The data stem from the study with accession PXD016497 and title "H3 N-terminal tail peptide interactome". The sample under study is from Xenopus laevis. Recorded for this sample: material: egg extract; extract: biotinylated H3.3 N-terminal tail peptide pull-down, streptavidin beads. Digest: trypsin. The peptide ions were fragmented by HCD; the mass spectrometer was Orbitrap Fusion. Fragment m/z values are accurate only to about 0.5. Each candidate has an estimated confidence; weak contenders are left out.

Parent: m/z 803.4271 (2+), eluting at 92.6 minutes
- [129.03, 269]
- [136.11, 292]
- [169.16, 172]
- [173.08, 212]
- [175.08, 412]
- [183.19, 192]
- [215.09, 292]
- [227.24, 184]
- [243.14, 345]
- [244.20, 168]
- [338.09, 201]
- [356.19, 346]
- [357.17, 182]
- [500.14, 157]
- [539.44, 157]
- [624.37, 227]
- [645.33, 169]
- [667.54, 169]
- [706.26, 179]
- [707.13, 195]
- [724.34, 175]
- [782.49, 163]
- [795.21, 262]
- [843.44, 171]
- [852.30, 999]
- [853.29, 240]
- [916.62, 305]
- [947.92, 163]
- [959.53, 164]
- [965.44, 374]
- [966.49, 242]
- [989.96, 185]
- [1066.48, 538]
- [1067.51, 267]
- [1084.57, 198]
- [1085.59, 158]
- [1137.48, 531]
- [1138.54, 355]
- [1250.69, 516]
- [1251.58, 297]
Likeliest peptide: ELLLATIGEQFTDR
Reliability: confident
Runners-up: n/a
Mods: none
Molecular formula: C71H116N18O24
Calculated monoisotopic mass: 1604.8410 Da
Precursor mass error: -0.8 ppm
Intensity explained: 57%
Backbone bonds with an ion: 7 of 13
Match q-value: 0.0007
Peak labels: 175.08 -> y1 | 215.09 -> a2 | 243.14 -> b2 | 338.09 -> b3-H2O | 356.19 -> b3 | 624.37 -> b6-NH3 | 852.30 -> y7 | 853.29 -> y7+i | 965.44 -> y8 | 966.49 -> y8+i | 1066.48 -> y9 | 1067.51 -> y9+i | 1137.48 -> y10 | 1138.54 -> y10+i | 1250.69 -> y11 | 1251.58 -> y11+i